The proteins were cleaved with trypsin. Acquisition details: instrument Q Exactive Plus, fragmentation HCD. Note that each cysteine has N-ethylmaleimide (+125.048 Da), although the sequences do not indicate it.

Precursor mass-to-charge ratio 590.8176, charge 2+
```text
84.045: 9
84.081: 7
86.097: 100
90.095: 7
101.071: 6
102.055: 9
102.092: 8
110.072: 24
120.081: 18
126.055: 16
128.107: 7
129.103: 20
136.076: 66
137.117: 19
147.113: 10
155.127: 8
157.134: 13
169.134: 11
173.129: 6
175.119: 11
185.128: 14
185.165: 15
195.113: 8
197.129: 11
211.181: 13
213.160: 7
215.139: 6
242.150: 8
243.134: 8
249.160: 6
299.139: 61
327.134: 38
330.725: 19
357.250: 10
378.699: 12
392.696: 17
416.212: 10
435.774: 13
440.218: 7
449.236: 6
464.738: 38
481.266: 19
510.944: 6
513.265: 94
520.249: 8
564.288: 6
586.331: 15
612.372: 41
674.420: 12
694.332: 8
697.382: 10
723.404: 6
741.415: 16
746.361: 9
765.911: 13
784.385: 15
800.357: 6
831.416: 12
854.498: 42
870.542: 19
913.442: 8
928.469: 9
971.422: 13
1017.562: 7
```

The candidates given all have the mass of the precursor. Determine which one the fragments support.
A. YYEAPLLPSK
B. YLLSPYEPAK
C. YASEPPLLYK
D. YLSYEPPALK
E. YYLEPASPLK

E; YYLEPASPLK.

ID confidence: 0.99
What each peak is:
imm. E-H2O 84.045
imm. K-NH3 84.081
imm. L/I 86.097
imm. E 102.055
y1-H2O 129.103
imm. Y 136.076
y1 147.113
y5-H2O²⁺ 249.160
a2 299.139
b2 327.134
y3 357.250
b3 440.218
y6 612.372
y7-H2O 723.404
y7 741.415
y8 854.498
y9 1017.562